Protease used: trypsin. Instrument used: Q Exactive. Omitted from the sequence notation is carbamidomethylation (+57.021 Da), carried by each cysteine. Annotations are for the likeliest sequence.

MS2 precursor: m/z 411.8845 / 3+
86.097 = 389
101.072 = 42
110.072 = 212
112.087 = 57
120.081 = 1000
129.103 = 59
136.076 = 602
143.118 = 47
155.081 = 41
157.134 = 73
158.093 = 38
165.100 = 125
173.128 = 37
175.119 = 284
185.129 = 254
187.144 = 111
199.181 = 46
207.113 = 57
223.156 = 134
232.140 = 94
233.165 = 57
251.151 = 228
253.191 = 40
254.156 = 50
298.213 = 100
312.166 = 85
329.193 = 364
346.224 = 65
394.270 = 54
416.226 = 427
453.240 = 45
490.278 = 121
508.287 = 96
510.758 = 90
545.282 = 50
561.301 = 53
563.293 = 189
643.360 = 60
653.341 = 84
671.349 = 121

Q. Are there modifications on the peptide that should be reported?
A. None to report.

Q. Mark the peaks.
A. immonium L/I 86.097, immonium H 110.072, immonium R-NH3 112.087, immonium F 120.081, immonium Y 136.076, PG internal 155.081, y1-NH3 158.093, y3 2+ 165.100, y1 175.119, a2 223.156, y2 232.140, b2 251.151, y3-NH3 312.166, y3 329.193, b3-H2O 346.224, y4 416.226, b5-H2O 490.278, b5 508.287, y5-H2O 545.282, y5 563.293, a6 643.360, b6-H2O 653.341, b6 671.349

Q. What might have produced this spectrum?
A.
  HLLGSYFSPGR: high, 99%